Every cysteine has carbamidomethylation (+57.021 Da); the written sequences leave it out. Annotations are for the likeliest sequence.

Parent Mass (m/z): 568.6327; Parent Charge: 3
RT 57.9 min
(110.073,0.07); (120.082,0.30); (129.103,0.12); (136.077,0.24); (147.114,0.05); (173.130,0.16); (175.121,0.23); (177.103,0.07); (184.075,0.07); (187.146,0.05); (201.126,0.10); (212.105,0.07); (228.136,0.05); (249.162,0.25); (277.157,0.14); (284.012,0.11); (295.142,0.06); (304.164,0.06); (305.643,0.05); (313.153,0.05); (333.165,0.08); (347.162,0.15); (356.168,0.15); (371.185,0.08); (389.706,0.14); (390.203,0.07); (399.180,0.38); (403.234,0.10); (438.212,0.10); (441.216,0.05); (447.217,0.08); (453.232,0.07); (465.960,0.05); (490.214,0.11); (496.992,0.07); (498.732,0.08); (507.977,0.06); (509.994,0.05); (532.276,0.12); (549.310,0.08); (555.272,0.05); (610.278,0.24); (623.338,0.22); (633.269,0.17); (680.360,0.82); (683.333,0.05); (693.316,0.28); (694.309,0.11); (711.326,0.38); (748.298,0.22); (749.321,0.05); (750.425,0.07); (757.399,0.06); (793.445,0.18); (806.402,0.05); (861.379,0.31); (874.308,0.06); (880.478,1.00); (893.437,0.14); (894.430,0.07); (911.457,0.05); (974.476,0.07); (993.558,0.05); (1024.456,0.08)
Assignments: {"y1": 175.121, "y3": 453.232, "y5": 623.338, "y6": 680.360, "y7": 793.445, "y8": 880.478, "y9": 993.558, "b4": 399.180, "b6": 610.278, "b6++": 305.643, "b7": 711.326, "b7++": 356.168, "b7-H2O": 693.316, "b7-H2O++": 347.162, "b8-H2O": 806.402, "b9-H2O": 893.437, "b9-H2O++": 447.217, "b11-H2O++": 532.276, "a4": 371.185, "a7": 683.333, "int IS-CO": 173.130, "int IS": 201.126, "int PN": 212.105, "int IGG": 228.136, "int PNT-H2O": 295.142, "int PNT": 313.153, "H immonium": 110.073, "F immonium": 120.082}
Peptide matches:
#1 HGGFPNTISIGGLFMR - 99%
Elemental formula: C77H118N22O20S | Theoretical neutral mass: 1702.8613 Da | Mass error: +8.7 ppm | From protein: Glutamate receptor 3 (GRIA3, P42263) | Protein positions: 27-42 | Stretches of unproven order: H1-F4, P5-N6, G12-L13, F14-M15

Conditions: Derived from Homo sapiens. The peptide ions were fragmented by HCD.